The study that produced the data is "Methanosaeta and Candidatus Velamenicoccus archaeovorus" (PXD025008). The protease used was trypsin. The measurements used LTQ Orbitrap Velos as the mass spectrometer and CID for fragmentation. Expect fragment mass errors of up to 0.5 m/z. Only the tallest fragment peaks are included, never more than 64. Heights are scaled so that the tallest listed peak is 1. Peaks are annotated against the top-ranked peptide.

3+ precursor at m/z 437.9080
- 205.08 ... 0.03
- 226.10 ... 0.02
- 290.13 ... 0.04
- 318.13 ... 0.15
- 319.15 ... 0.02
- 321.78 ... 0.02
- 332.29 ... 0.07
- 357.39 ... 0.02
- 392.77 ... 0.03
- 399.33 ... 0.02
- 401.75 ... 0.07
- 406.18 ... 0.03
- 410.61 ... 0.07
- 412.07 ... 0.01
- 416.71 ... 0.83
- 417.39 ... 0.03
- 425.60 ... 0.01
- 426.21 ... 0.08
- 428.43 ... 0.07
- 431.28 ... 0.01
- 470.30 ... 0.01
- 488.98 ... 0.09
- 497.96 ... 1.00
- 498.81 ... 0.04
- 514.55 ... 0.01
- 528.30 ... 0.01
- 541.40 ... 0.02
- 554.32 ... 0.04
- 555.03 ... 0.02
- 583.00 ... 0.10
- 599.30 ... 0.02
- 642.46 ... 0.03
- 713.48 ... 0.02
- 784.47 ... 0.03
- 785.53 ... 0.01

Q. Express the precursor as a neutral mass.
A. 1310.702 Da. Working: subtract the proton mass 1.00728 from the m/z, then multiply by 3.

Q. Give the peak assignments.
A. 642.46 is y6; 357.39 is y7^2; 784.47 is y8; 392.77 is y8^2; 497.96 is y10^2; 554.32 is y11^2; 583.00 is y12^2; 205.08 is b2; 318.13 is b3; 599.30 is b6; 488.98 is y10-18^2; 290.13 is a3; 785.53 is y8 iso1

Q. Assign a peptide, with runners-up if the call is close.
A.
1. M[+15.9949]GIPIAATAHSVK (high, 99%)

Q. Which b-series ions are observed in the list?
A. b2, b3 and b6.

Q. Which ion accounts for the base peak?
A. At m/z 497.96: y10^2, corresponding to the last 10 residues (PIAATAHSVK), charge 2+.

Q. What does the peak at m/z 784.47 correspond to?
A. m/z: 784.47 | Ion: y8 | Description: the last 8 residues (AATAHSVK), charge 1+

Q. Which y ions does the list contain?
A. y6, y7, y8, y10, y11 and y12.